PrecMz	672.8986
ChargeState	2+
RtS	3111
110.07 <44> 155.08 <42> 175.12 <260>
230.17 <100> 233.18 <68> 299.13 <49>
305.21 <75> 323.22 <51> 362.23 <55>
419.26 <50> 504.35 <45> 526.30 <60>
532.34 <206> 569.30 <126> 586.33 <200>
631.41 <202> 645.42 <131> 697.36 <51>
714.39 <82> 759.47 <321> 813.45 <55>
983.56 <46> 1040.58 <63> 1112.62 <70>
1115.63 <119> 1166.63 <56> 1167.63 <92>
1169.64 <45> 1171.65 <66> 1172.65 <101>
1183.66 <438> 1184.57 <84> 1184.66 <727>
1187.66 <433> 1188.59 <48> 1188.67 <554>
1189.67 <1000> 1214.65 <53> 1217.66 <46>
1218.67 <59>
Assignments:
175.12  y1 +R
586.33  y6
714.39  y7 +Q
813.45  y8 +V
983.56  y10 +GL
362.23  b1 +[TMTpro]-G
419.26  b2 +G
532.34  b3 +L
631.41  b4 +V
759.47  b5 +Q
569.30  y6-17
697.36  y7-17
504.35  a3
299.13  internal PGGS
305.21  tag ion
Proposed peptides: {"[TMTpro]-GGLVQPGGSLR": "very high"}
Molecular formula: C52[13C]7H102N16[15N]2O17
Explained intensity: 29%
Specificity: one end was not made by the enzyme
Stretches of unproven order: P6-L10

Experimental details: The analysed material came from Homo sapiens. Digestion: trypsin. Fragmentation: HCD; instrument: Orbitrap Exploris 480.